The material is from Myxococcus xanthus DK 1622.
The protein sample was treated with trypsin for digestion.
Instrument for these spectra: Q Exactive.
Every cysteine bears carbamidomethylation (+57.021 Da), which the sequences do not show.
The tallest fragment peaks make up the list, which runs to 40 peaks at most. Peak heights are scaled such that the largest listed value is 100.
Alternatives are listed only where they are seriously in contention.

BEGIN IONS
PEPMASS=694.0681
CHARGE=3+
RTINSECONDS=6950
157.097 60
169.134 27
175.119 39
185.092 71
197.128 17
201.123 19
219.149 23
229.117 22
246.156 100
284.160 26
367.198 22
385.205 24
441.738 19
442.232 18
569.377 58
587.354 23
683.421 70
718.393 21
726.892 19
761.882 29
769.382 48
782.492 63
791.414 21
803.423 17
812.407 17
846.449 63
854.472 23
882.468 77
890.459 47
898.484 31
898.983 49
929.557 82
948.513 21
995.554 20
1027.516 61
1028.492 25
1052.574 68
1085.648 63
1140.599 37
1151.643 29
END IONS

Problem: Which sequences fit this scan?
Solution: SRPELEGLIGVFVNPLALR
Probability: 99%

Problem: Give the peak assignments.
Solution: 175.12 is y1; 569.38 is y5; 683.42 is y6; 782.49 is y7; 929.56 is y8; 1085.65 is y10; 769.38 is b7; 882.47 is b8; 441.74 is b8 2+; 995.55 is b9; 1052.57 is b10; 1151.64 is b11; 854.47 is a8; 157.10 is int. GV
Probably mixed in: SPVTLEAQIIHSLESLDAR [z=3] - 185.09 is b2; 246.16 is y2; 284.16 is b3; 385.21 is b4; 803.42 is y7; 890.46 is y8; 1027.52 is y9; 1140.60 is y10